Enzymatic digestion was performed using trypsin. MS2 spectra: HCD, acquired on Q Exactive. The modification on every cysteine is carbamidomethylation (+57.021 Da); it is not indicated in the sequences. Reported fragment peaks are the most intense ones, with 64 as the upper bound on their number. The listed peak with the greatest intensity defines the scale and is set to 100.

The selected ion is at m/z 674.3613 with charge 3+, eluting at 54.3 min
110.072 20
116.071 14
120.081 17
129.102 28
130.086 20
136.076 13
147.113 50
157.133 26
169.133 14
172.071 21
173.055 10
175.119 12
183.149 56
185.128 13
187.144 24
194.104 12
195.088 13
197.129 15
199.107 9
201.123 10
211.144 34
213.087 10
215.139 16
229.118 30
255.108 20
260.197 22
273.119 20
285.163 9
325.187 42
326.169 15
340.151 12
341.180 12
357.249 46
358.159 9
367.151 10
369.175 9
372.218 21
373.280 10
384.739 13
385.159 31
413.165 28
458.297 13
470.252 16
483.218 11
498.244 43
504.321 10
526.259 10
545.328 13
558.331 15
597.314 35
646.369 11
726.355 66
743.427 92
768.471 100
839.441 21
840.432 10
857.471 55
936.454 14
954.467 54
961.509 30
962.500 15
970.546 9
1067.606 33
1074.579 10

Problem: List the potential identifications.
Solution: HGW(+3.99)IVEIDPLNPTSTPIK
Reliability: strong, 90%
Lower-ranked matches: nothing close

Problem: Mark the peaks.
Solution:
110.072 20 immonium H
116.071 14 none
120.081 17 none
129.102 28 y1-H2O
130.086 20 y1-NH3
136.076 13 none
147.113 50 y1
157.133 26 none
169.133 14 none
172.071 21 none
173.055 10 none
175.119 12 none
183.149 56 int(PL-CO)
185.128 13 none
187.144 24 none
194.104 12 none
195.088 13 b2
197.129 15 none
199.107 9 int(PT)
201.123 10 int(VE-CO)
211.144 34 int(PL)
213.087 10 int(DP)
215.139 16 none
229.118 30 int(VE)
255.108 20 none
260.197 22 y2
273.119 20 none
285.163 9 none
325.187 42 int(PLN)
326.169 15 int(IDP)
340.151 12 int(EID-H2O)
341.180 12 none
357.249 46 y3
358.159 9 int(EID)
367.151 10 b3-H2O
369.175 9 none
372.218 21 y7++
373.280 10 none
384.739 13 none
385.159 31 b3
413.165 28 none
458.297 13 y4
470.252 16 a4
483.218 11 none
498.244 43 b4
504.321 10 none
526.259 10 b9++
545.328 13 y5
558.331 15 none
597.314 35 b5
646.369 11 y6
726.355 66 b6
743.427 92 y7
768.471 100 none
839.441 21 b7
840.432 10 none
857.471 55 y8
936.454 14 b8-H2O
954.467 54 b8
961.509 30 none
962.500 15 none
970.546 9 y9
1067.606 33 y10
1074.579 10 none

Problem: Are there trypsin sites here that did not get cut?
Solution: No, none.

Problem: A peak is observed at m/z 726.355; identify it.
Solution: The identity of the m/z 726.355 peak is b6: the first 6 residues (HGWIVE), charge 1+.

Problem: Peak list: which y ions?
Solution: y1, y2, y3, y4, y5, y6, y7, y8, y9 and y10.

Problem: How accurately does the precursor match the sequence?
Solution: The m/z calculates to 674.3616, so the error is -0.4 ppm.